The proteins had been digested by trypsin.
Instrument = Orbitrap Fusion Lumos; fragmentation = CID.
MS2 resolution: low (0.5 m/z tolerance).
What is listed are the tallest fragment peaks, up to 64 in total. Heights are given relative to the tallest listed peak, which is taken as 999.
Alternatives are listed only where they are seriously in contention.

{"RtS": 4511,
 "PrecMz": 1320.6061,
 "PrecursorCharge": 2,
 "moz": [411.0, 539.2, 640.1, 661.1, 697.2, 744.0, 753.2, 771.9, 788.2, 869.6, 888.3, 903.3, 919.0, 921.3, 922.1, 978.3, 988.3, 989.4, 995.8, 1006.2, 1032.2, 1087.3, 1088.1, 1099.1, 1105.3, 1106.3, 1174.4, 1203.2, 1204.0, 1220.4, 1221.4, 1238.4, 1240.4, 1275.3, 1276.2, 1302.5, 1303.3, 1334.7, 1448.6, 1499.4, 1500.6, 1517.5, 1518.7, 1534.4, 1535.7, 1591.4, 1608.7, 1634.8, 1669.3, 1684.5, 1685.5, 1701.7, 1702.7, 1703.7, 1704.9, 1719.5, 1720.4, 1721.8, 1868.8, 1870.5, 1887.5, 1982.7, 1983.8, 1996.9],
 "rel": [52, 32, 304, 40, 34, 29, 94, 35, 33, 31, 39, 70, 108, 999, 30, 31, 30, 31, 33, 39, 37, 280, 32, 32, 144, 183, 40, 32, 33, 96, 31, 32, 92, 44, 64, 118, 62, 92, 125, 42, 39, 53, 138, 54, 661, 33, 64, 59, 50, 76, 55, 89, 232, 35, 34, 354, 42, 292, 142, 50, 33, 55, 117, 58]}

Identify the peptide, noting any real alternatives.
YAYMDQFSVSNNNGQPAITQTYK (almost certain)

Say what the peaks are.
y8+ 921.3
y14+ 1535.7
b15+ 1719.5
y5+ 640.1
y16+ 1721.8
b9-H2O+ 1087.3
y10+ 1106.3
b9+ 1105.3
y17+ 1868.8
y14-NH3+ 1518.7
y13+ 1448.6
b18-NH3+ 1983.8
b7+ 919.0
y11+ 1220.4
y6+ 753.2
y12+ 1334.7
b15-H2O+ 1701.7
y8-H2O+ 903.3
y15+ 1634.8
y18+ 1996.9
b18-H2O+ 1982.7
b13+ 1534.4
y3+ 411.0
b17-NH3+ 1870.5
b15+ 13C 1720.4
b10-H2O+ 1174.4
b8+ 1006.2
y9-NH3+ 1032.2
b6+ 771.9
b14+ 1591.4
b17+ 1887.5
y4+ 539.2
y11+ 13C 1221.4
a8+ 978.3
b8-H2O+ 988.3
y8+ 13C 922.1